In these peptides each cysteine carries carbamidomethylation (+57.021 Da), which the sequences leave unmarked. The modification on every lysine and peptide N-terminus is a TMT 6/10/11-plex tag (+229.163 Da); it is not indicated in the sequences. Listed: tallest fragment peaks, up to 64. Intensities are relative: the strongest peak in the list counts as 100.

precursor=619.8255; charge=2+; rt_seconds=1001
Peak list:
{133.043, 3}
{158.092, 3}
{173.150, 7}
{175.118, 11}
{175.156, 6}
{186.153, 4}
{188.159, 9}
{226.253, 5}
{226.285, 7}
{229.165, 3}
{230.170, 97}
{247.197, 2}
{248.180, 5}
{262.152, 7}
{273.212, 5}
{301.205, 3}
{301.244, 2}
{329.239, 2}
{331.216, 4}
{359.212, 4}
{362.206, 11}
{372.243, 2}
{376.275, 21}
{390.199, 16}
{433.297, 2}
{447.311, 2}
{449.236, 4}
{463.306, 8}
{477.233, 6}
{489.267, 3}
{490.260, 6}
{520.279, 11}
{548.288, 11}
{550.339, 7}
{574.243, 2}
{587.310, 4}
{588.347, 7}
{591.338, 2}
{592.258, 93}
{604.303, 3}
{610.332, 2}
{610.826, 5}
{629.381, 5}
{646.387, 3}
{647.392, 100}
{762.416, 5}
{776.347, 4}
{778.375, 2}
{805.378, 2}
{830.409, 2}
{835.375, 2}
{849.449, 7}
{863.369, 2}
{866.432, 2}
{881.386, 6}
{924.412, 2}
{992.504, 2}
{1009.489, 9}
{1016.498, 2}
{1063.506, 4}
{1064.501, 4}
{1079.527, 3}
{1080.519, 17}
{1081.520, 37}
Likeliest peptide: CSDPSSK - very high, 99%
Calculated mass: 1237.6378 Da
Share of listed intensity explained: 62%
Bond coverage: 6 of 6
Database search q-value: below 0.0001
Protein match: tRNA (32-2'-O)-methyltransferase regulator THADA (THADA, Q6YHU6)
Organism: Homo sapiens
Fragment ions:
647.392 → y4
230.170 → cleaved tag
592.258 → b3
376.275 → y1
390.199 → b1
362.206 → a1
463.306 → y2
849.449 → y6
550.339 → y3
477.233 → b2
610.826 → parent-H2O(2+)
762.416 → y5
629.381 → y4-H2O
449.236 → a2
776.347 → b5
133.043 → Imm-C(cam)
835.375 → a6
863.369 → b6
574.243 → b3-H2O

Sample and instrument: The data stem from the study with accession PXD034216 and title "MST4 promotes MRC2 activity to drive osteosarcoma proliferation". Sample from Homo sapiens. Experimental condition: strain: SaOS-2; material: osteosarcoma cells; tmt mix: MST4 overexpression and empty vector control, three replicates each. Digestion protease: trypsin. Instrument: Orbitrap Fusion, HCD.